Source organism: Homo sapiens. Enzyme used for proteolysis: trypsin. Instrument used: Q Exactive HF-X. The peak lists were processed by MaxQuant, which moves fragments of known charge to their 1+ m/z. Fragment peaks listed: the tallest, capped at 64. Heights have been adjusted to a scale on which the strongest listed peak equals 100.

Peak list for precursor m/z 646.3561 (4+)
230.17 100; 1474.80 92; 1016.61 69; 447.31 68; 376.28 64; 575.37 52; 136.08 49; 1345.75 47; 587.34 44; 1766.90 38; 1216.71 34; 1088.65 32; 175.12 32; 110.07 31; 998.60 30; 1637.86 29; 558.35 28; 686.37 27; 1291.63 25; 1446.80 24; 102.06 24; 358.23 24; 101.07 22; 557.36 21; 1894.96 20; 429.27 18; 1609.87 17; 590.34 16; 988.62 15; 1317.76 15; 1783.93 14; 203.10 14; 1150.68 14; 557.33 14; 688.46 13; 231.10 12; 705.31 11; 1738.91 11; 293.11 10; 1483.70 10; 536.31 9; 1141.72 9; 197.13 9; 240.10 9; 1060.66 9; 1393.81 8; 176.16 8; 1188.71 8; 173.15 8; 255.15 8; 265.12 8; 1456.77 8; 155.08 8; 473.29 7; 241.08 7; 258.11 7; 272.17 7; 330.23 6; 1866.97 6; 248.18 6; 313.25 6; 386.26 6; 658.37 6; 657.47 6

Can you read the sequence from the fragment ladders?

The precursor at m/z 646.3561, charge 4+, has a neutral mass of 2581.395 Da.

y ladder as read from the C-terminus, with water plus a proton (19.018) as the base:
y1 376.28: +357.26 = K(+229.16)
y2 447.31: +71.03 = A
y3 575.37: +128.06 = Q
y4 688.46: +113.09 = L/I
The last y ion falls 1893.94 short of MH+, which corresponds to an unresolved gap

b series read N-terminus first; origin at a proton (1.007):
b 1088.65: +1087.64 = an unresolved gap
b 1216.71: +128.06 = Q
b 1345.75: +129.04 = E
b 1474.80: +129.05 = E
b 1637.86: +163.06 = Y
b 1766.90: +129.04 = E
b 1894.96: +128.06 = Q

What the steps support is [1087.64 Da]QEEYEQLQAK[TMT6plex]; they leave the rest open. I and L are not distinguished.

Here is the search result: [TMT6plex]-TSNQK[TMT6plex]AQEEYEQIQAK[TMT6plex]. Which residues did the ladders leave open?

- [TMT6plex]-TSNQK[TMT6plex]A: calculated 1087.639, observed 1087.64
The whole peptide comes to 2581.396 Da, against 2581.395 measured.

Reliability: almost certain, 99%
Labelled peaks: 230.17 -> intact tag | 1474.80 -> b9 | 447.31 -> y2 | 376.28 -> y1 | 575.37 -> y3 | 136.08 -> imm(Y) | 1345.75 -> b8 | 1766.90 -> b11 | 1216.71 -> b7 | 1088.65 -> b6 | 1637.86 -> b10 | 558.35 -> y3-17 | 1446.80 -> a9 | 102.06 -> imm(E) | 101.07 -> imm(Q) | 557.36 -> y3-18 | 1894.96 -> b12 | 1609.87 -> a10 | 1317.76 -> a8 | 688.46 -> y4 | 1738.91 -> a11 | 293.11 -> EY internal | 240.10 -> QE-18 internal | 1060.66 -> a6 | 1188.71 -> a7 | 265.12 -> EY-28 internal | 1456.77 -> b9-18 | 258.11 -> QE internal | 1866.97 -> a12